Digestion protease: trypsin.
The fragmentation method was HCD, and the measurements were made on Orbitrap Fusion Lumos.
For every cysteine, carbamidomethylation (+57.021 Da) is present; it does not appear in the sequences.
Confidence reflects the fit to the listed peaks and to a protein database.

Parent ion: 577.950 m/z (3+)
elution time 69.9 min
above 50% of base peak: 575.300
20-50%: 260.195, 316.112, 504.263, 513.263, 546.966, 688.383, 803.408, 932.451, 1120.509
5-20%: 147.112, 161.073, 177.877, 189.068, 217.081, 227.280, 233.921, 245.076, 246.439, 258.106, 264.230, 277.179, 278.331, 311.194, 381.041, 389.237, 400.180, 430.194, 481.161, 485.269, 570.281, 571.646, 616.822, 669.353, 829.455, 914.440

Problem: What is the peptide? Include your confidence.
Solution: AAGAELVGMEDLADQ[Deamidated]IK (0.99)

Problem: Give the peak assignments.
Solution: 147.112 = y1; 260.195 = y2; 389.237 = y3; 504.263 = y4; 575.300 = y5; 688.383 = y6; 803.408 = y7; 932.451 = y8; 1120.509 = y10; 400.180 = b5; 513.263 = b6; 669.353 = b8; 914.440 = y8-H2O; 485.269 = a6; 161.073 = GM-CO internal; 189.068 = GM internal; 217.081 = ED-CO internal; 245.076 = ED internal; 258.106 = GAE internal; 316.112 = ADQ[Deamidated] internal

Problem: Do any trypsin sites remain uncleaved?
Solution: No missed cleavages.

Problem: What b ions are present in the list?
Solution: b5, b6 and b8.

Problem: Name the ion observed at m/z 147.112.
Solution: m/z 147.112 is assigned as y1, that is, the last residue (K), charge 1+.

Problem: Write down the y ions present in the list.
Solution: y1, y2, y3, y4, y5, y6, y7, y8 and y10.